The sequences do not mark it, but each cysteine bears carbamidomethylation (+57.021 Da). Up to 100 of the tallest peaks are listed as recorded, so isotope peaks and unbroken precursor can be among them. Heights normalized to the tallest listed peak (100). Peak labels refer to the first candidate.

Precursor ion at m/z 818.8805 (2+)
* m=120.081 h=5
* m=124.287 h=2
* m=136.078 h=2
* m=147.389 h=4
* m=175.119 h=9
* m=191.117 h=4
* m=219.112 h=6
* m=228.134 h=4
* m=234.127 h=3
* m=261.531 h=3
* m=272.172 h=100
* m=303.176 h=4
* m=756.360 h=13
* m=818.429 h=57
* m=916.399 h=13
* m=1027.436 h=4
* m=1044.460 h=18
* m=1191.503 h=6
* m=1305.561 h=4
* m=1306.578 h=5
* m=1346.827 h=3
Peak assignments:
y1+: 175.119
y2+: 272.172
y7+: 756.360
y8+: 916.399
y9+: 1044.460
y10+: 1191.503
y11+: 1305.561
b2+: 219.112
y9-NH3+: 1027.436
a2+: 191.117
IN internal: 228.134
immonium F: 120.081
Top hit: FAINFQCGPNTDPR (99%)
Chemical formula: C71H105N21O22S; Monoisotopic mass: 1635.7464 Da; Error: +0.0 ppm; Bond coverage: 8 of 13; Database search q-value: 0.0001; Precursor neutral mass: 1635.746 Da; Order taken from the database: F1-A2, G8-D12

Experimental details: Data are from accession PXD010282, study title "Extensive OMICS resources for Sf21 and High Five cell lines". Organisms in this study: Spodoptera frugiperda and Trichoplusia ni. Conditions of this sample: strain: High Five; material: cells; extract: tryptic peptides, high pH reversed-phase prefractionated; method: MaxQuant Andromeda peak list, HCD FTMS. Protease for the digest: trypsin. Where isotope peaks gave a fragment's charge, it was converted to its singly charged m/z.